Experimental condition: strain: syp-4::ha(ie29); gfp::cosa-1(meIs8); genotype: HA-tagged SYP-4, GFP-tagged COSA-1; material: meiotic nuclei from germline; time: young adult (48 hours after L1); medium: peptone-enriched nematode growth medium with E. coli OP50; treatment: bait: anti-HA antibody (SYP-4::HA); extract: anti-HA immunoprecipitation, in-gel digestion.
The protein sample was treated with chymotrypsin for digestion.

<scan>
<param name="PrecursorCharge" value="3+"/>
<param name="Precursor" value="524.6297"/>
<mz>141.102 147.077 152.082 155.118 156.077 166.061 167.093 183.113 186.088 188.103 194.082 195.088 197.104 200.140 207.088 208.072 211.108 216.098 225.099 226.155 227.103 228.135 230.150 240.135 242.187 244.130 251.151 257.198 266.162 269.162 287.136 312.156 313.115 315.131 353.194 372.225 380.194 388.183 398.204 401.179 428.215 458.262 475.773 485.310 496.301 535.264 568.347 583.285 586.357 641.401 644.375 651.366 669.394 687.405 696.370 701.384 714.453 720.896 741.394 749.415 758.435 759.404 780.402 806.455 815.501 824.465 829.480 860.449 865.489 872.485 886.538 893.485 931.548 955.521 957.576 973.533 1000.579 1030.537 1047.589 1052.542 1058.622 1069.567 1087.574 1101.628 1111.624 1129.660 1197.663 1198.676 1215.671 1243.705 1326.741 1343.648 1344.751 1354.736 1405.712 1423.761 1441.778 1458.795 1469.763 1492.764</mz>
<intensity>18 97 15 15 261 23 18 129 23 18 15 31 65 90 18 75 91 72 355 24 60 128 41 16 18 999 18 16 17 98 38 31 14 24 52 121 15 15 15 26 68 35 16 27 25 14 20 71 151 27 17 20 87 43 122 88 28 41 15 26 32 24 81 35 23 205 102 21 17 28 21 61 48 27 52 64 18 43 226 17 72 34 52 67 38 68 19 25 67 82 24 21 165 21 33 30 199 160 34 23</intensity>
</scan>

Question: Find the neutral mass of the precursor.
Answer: The expression (m/z − 1.00728) × 3 evaluates to 1570.867 Da.

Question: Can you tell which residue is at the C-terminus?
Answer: Glutamine (Q)

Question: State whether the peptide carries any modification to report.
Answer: The answer is no.

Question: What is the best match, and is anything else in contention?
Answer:
1. LNTNATKKDTIKPQ (0.99)

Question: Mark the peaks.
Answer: 147.077 is y(1)+, 186.088 is int NA, 188.103 is int NT-CO, 200.140 is a(2)+, 211.108 is b(2)-NH3+, 216.098 is int NT, 226.155 is int KP, 227.103 is y(2)-NH3+, 228.135 is b(2)+, 230.150 is int TK, 242.187 is int IK, 244.130 is y(2)+, 257.198 is int KK, 287.136 is int TNA, 312.156 is b(3)-NH3+, 372.225 is y(3)+, 388.183 is int TNAT, 401.179 is int NTNA, 458.262 is int KDTI, 485.310 is y(4)+, 568.347 is y(5)-H2O+, 586.357 is y(5)+, 701.384 is y(6)+, 720.896 is y(13)-H2O++, 829.480 is y(7)+, 957.576 is y(8)+, 1058.622 is y(9)+, 1069.567 is b(10)-H2O+, 1087.574 is b(10)+, 1129.660 is y(10)+, 1243.705 is y(11)+, 1326.741 is y(12)-H2O+, 1344.751 is y(12)+, 1441.778 is y(13)-NH3+, 1458.795 is y(13)+